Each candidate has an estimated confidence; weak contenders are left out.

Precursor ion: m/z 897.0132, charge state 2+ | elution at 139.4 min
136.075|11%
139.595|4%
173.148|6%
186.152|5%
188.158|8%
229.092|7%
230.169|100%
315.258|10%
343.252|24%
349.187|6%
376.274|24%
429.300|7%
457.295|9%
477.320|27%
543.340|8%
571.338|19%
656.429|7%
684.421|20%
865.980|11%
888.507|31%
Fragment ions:
m/z 376.274: y1
m/z 477.320: y2
m/z 343.252: b1
m/z 457.295: b2
m/z 571.338: b3
m/z 684.421: b4
m/z 315.258: a1
m/z 429.300: a2
m/z 543.340: a3
m/z 656.429: a4
m/z 888.507: p-NH3++
m/z 229.092: int(NN)
m/z 136.075: imm(Y)
m/z 230.169: tag ion
Plausible peptides:
* [TMT6plex]-LNNIYQNNLTK[TMT6plex] (firm, 99%)
Molecular formula: C74[13C]8H135N19[15N]2O23; Calculated monoisotopic mass: 1792.0249 Da; Mass error: -7.3 ppm; Bonds covered: 6 of 10; Species: Rattus norvegicus; Order not fixed by the main ion series: Y5-L9

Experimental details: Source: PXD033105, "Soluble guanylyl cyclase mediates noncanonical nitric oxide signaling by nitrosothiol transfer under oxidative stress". The study's record names Mus musculus and Rattus norvegicus. The study asks how soluble guanylyl cyclase (GC1) alpha subunit transfers nitrosothiols to other proteins (transnitrosation) under oxidative stress, including to oxidized thioredoxin 1 and RhoA. Cysteine S-nitrosation targets were identified by TMT-labelled quantitative proteomics with biotin-switch enrichment of modified peptides. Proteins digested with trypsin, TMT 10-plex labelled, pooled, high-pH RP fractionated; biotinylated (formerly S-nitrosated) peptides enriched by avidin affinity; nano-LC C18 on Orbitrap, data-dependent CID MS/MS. Enzyme: trypsin. What were the spectra measured on? Q Exactive HF.